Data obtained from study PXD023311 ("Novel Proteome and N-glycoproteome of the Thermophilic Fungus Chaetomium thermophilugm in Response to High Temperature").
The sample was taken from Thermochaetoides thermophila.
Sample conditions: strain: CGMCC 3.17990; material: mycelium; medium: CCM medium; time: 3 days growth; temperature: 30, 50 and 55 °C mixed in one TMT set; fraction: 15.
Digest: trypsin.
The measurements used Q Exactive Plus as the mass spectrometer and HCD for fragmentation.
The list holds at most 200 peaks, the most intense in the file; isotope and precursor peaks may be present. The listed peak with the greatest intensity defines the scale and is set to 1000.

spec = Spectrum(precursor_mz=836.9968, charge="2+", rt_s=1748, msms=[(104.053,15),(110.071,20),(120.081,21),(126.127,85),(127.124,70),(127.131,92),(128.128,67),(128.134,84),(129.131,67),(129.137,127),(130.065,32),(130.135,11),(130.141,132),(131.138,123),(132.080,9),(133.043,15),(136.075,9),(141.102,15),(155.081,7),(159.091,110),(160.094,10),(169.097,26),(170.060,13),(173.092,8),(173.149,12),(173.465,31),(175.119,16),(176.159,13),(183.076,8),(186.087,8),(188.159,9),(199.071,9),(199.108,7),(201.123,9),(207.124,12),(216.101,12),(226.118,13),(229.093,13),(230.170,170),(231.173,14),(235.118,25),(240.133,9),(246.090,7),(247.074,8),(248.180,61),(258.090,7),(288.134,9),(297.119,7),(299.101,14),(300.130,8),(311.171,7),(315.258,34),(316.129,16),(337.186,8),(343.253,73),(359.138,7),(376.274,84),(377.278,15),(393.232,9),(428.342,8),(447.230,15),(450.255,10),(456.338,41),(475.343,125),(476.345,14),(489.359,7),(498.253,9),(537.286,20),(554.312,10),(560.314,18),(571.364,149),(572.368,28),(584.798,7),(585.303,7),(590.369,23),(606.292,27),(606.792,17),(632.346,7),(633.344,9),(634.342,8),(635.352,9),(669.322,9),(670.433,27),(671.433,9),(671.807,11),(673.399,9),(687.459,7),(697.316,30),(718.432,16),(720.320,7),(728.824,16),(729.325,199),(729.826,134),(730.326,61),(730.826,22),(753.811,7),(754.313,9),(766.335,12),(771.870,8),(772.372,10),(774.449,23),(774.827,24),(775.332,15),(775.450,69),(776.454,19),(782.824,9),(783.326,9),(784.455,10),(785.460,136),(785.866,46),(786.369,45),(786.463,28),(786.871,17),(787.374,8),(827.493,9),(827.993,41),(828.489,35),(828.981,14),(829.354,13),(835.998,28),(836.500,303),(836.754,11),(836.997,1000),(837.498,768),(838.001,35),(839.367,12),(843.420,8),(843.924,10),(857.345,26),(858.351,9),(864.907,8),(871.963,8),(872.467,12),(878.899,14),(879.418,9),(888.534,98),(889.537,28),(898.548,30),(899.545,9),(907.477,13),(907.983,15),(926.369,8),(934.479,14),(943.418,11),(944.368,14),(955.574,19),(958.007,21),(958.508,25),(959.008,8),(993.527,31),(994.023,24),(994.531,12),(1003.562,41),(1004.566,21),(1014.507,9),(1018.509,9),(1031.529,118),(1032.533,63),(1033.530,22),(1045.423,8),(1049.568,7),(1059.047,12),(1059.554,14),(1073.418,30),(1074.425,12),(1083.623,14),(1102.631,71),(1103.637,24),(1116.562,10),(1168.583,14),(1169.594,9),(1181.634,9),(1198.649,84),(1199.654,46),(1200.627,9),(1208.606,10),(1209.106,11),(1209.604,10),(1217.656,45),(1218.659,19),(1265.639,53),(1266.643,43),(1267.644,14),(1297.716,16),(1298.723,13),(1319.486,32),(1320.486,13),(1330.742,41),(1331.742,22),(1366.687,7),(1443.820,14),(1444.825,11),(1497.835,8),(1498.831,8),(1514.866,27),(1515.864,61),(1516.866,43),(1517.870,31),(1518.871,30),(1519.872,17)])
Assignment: [TMT6plex]-LLDVDLGQDVK[TMT6plex] [99%]
Species: Chaetomium thermophilum
Stretches of unproven order: none
Peak identities:
- precursor^2, 836.997
- precursor^2 M+1, 837.498
- whole tag, 230.170
- b3, 571.364
- b5, 785.460
- reporter ion, 130.141
- reporter ion, 129.137
- y2, 475.343
- reporter ion, 131.138
- y6, 888.534
- reporter ion, 127.131
- reporter ion, 126.127
- y1, 376.274
- reporter ion, 128.134
- b9, 1198.649
- b1, 343.253
- y8, 1102.631
- reporter ion, 127.124
- y5, 775.450
- reporter ion, 128.128
- reporter ion, 129.131
- b9 M+1, 1199.654
- y9, 1217.656
- b2, 456.338
- precursor-H2O^2, 827.993
- y7, 1003.562
- y10, 1330.742
- precursor-H2O^2 M+1, 828.489
- precursor^2 M+2, 838.001
- a1, 315.258
- b6, 898.548
- y6 M+1, 889.537
- b5 M+1, 786.463
- b3 M+1, 572.368
- b4, 670.433
- y8 M+1, 1103.637
- y3, 590.369
- y10 M+1, 1331.742
- y7 M+1, 1004.566
- y5 M+1, 776.454
- y9 M+1, 1218.659
- b7, 955.574
- b10, 1297.716
- y4, 718.432
- y1 M+1, 377.278
- b8, 1083.623
- y2 M+1, 476.345
- whole tag M+1, 231.173
- b10 M+1, 1298.723
- reporter ion, 130.135
- b6 M+1, 899.545
- y9-NH3, 1200.627
- b9-NH3, 1181.634
- b4 M+1, 671.433
- a2, 428.342
- internal GQ, 186.087